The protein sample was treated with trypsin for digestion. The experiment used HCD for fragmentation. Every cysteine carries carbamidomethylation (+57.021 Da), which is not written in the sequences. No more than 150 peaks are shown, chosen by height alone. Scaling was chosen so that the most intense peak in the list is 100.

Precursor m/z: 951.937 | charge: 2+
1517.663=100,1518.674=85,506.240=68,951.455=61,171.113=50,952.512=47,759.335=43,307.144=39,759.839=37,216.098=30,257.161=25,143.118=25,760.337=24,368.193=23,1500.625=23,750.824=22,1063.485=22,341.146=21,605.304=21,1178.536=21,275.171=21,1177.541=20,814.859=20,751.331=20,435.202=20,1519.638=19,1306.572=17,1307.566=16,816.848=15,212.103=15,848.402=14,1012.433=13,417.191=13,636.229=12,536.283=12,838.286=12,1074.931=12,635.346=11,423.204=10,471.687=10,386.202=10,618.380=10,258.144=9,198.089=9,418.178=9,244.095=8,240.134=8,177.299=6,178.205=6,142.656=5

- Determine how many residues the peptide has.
  Length: 17 residues.

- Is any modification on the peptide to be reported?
  None to report.

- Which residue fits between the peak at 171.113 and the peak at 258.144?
  Peak-to-peak difference 87.031; matches serine (S), residue mass 87.032.

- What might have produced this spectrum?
  VASQPNENSQNEVAQCK 0.99

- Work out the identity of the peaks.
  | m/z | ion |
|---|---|
| 143.118 | a2+ |
| 171.113 | b2+ |
| 198.089 | int SQ-H2O |
| 212.103 | int PN |
| 216.098 | int SQ |
| 240.134 | b3-H2O+ |
| 244.095 | int NE |
| 258.144 | b3+ |
| 307.144 | y2+ |
| 341.146 | int PNE |
| 368.193 | b4-H2O+ |
| 386.202 | b4+ |
| 417.191 | y3-H2O+ |
| 418.178 | y3-NH3+ |
| 435.202 | y3+ |
| 506.240 | y4+ |
| 605.304 | y5+ |
| 750.824 | y13-NH3++ |
| 751.331 | y13-NH3++ 13C |
| 759.335 | y13++ |
| 759.839 | y13++ 13C |
| 760.337 | y13++ 13C2 |
| 814.859 | y14-NH3++ |
| 848.402 | y7+ |
| 1063.485 | y9+ |
| 1177.541 | y10+ |
| 1178.536 | y10+ 13C |
| 1306.572 | y11+ |
| 1307.566 | y11+ 13C |
| 1500.625 | y13-NH3+ |
| 1517.663 | y13+ |
| 1518.674 | y13+ 13C |

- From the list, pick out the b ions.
  b2, b3 and b4.

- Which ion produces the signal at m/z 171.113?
  The ion b2+ gives the peak at m/z 171.113; it corresponds to the first 2 residues (VA), charge 1+.